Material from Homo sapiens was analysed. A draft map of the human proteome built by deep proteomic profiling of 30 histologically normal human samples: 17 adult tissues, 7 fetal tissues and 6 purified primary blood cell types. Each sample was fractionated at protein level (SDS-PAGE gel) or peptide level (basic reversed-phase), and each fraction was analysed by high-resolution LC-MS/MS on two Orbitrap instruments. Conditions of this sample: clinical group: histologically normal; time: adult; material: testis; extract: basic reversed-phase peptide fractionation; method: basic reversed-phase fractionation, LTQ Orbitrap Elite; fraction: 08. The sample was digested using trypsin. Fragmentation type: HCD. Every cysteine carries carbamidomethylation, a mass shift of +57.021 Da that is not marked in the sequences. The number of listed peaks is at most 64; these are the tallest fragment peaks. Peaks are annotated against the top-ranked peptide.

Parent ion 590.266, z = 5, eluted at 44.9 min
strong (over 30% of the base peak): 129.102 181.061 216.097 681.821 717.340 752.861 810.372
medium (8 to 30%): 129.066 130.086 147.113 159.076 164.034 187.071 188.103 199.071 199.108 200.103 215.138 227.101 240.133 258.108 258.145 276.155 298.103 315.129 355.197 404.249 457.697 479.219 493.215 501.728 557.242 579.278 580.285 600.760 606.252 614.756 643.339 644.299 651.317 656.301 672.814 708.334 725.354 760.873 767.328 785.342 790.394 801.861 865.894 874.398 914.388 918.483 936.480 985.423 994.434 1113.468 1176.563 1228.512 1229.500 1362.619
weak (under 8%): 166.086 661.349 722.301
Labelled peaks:
- int(AG), 129.066
- y1-H2O, 129.102
- y1-NH3, 130.086
- y1, 147.113
- int(DA-CO), 159.076
- int(DA), 187.071
- a2, 188.103
- b2-NH3, 199.071
- int(PE-CO), 199.108
- int(AQ), 200.103
- b2, 216.097
- int(PE), 227.101
- int(EQ), 258.108
- y2-H2O, 258.145
- y2, 276.155
- int(AQD), 315.129
- int(PEK), 355.197
- y3, 404.249
- y9-NH3^2, 580.285
- b10^2, 600.760
- y5-H2O, 643.339
- y10-H2O^2, 644.299
- int(PEKWD), 656.301
- y5, 661.349
- y11-H2O^2, 672.814
- y11^2, 681.821
- y12-H2O^2, 708.334
- y12^2, 717.340
- b12^2, 722.301
- y13^2, 752.861
- int(PEKWDE), 785.342
- y6, 790.394
- y14-NH3^2, 801.861
- y14^2, 810.372
- y15-NH3^2, 865.894
- y15^2, 874.398
- y7, 918.483
- y9, 1176.563
- y11, 1362.619
Candidate: SQPEKWDEEAQDAAGEEEKEQEKEK
Estimated probability: 0.99
Calculated monoisotopic mass: 2946.3003 Da | Intensity explained: 68% | Bond coverage: 13 of 24 | Stretches of unproven order: S1-Q2, P3-A10, G15-E16, Q21-E22